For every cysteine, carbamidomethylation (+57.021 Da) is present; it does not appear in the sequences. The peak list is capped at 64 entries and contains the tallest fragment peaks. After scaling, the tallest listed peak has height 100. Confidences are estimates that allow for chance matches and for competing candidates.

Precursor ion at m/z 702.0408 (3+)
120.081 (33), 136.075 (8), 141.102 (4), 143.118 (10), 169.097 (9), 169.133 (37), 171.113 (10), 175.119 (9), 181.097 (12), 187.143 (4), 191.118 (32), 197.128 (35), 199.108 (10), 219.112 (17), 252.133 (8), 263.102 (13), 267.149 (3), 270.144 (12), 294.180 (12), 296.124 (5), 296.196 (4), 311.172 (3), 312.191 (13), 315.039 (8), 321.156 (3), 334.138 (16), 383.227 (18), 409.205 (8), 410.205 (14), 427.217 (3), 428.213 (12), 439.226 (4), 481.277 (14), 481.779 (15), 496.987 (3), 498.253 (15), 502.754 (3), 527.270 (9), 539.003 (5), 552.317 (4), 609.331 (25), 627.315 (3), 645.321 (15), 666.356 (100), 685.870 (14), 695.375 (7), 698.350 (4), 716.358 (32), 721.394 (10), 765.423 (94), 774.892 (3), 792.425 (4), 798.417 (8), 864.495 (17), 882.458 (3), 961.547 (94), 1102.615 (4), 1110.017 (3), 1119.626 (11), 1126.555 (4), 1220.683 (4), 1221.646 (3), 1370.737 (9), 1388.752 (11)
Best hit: AFDPTLAPATGTPVVGGLTYR, probability 99%
PTMs: none | Precursor error: +0.2 ppm | Share of listed intensity explained: 87% | Backbone bonds with an ion: 14 of 20 | Protein: Arginase-2, mitochondrial (ARG2, P78540) | Position in protein: 254-274 | Species: Homo sapiens | Measured neutral mass: 2103.101 Da
Ion assignments: 120.08 (F immonium), 136.08 (Y immonium), 141.10 (int AP-CO), 143.12 (int GL-CO), 169.10 (int AP), 169.13 (int PV-CO), 171.11 (int GL), 175.12 (y1), 181.10 (int PT-H2O), 191.12 (a2), 197.13 (int PV), 199.11 (int PT), 219.11 (b2), 252.13 (int PAT-H2O), 263.10 (int FD), 270.14 (int PAT), 294.18 (int PTL-H2O), 296.20 (int PVV), 312.19 (int PTL), 321.16 (y2-NH3), 334.14 (b3), 383.23 (int PTLA), 427.22 (int DPTL), 428.21 (int PATGT), 439.23 (y3), 481.28 (y9(2+)), 481.78 (y9(2+) isotope), 552.32 (y4), 609.33 (y5), 627.32 (b6-H2O), 645.32 (b6), 666.36 (y6), 685.87 (y14-H2O(2+)), 698.35 (b7-H2O), 716.36 (b7), 721.39 (y15-H2O(2+)), 765.42 (y7), 864.50 (y8), 961.55 (y9), 1119.63 (y11), 1220.68 (y12), 1370.74 (y14-H2O), 1388.75 (y14)

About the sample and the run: The sample originates from Homo sapiens. The fragments were produced by HCD.